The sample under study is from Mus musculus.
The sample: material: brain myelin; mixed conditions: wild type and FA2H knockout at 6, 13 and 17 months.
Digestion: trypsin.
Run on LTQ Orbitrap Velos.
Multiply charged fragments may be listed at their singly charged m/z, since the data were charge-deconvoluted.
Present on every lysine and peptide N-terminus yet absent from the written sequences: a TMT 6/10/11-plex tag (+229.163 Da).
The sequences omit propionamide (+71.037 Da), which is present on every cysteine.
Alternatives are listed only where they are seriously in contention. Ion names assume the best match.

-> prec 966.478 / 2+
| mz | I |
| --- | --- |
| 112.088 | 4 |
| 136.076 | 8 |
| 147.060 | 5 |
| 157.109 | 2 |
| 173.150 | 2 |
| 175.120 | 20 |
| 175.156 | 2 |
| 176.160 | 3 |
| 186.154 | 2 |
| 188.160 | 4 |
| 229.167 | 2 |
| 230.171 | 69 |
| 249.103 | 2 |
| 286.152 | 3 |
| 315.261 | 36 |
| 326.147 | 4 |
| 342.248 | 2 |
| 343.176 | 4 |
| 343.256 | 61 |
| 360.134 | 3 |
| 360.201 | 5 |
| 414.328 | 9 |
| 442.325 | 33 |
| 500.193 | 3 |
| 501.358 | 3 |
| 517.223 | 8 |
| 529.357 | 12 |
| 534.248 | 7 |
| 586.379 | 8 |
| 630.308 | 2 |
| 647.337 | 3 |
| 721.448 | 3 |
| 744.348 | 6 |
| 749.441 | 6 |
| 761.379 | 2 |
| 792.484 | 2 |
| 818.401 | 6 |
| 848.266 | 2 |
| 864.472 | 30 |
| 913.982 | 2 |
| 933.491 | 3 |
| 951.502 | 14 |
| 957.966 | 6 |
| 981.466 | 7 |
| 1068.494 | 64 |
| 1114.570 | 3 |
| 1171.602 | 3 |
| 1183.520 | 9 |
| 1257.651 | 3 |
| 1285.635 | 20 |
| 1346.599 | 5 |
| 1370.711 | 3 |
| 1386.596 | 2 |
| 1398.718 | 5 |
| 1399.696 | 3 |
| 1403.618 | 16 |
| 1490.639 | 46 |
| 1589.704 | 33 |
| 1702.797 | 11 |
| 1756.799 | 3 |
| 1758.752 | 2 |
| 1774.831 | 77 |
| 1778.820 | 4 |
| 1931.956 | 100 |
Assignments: 175.120: y1, 360.201: y3, 534.248: y4, 647.337: y5, 761.379: y6, 818.401: y7, 981.466: y8, 1068.494: y9, 1183.520: y10, 1346.599: y11, 1403.618: y12, 1490.639: y13, 1589.704: y14, 343.256: b1, 442.325: b2, 529.357: b3, 586.379: b4, 749.441: b5, 864.472: b6, 951.502: b7, 1114.570: b8, 1171.602: b9, 1285.635: b10, 1398.718: b11, 157.109: y1-18, 286.152: y2-17, 343.176: y3-17, 517.223: y4-17, 630.308: y5-17, 744.348: y6-17, 1386.596: y12-17, 933.491: b7-18, 315.261: a1, 414.328: a2, 501.358: a3, 721.448: a5, 957.966: precursor-17(2+), 1931.956: precursor, 360.134: int(CGQ), 112.088: immonium R-17, 136.076: immonium Y, 230.171: tag ion
Match: LVSGYDSYGNICGQR (secure)
Modifications: only the fixed ones; Chemical formula: C80[13C]4H131N22[15N]O27S; Calculated monoisotopic mass: 1930.9410 Da; Protein: Choline transporter-like protein 1 (Slc44a1, Q6X893); Protein positions: 57-71; Protein's organism: Mus musculus; Measured neutral mass: 1930.941 Da; Order taken from the database: G13-Q14